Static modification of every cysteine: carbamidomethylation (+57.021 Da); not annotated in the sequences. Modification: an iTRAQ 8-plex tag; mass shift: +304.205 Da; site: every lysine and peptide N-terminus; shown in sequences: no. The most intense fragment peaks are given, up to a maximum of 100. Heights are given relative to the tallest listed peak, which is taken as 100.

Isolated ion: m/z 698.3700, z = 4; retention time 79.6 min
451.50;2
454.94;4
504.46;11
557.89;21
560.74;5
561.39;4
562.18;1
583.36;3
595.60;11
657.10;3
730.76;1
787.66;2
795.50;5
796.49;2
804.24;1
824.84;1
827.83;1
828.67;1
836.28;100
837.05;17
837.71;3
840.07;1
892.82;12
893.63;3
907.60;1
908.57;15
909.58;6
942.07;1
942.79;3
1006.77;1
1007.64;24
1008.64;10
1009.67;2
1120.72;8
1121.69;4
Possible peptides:
* DYPDLVLPNFDM[Oxidation]LYSHVK: very high
Modifications: oxidation on M12; Chemical formula: C115[13C]14H196N28[15N]2O36S; Error: -1.8 ppm; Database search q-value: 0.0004; Observed mass: 2789.451 Da; Order taken from the database: D1-Y2, P3-D4, N9-F10, D11-K18
Ions assigned:
504.46 → b6++
557.89 → y11+++
583.36 → b2
595.60 → y12+++
657.10 → y8++
787.66 → y10++
795.50 → b4
796.49 → b4 isotope
836.28 → y11++
892.82 → y12++
908.57 → b5
909.58 → b5 isotope
1007.64 → b6
1008.64 → b6 isotope
1120.72 → b7
1121.69 → b7 isotope

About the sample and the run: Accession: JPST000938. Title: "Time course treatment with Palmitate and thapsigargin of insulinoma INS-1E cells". The biological source of the sample is Rattus rattus. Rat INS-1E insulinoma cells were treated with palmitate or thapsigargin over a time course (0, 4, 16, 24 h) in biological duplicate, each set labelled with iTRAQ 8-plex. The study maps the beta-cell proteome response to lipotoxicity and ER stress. Sample details: material: INS-1E insulinoma cells; strain: INS-1E. Proteins were proteolysed with trypsin. For these measurements the instrument was LTQ Orbitrap Velos and fragmentation was done by CID. Fragment m/z values are accurate only to about 0.5.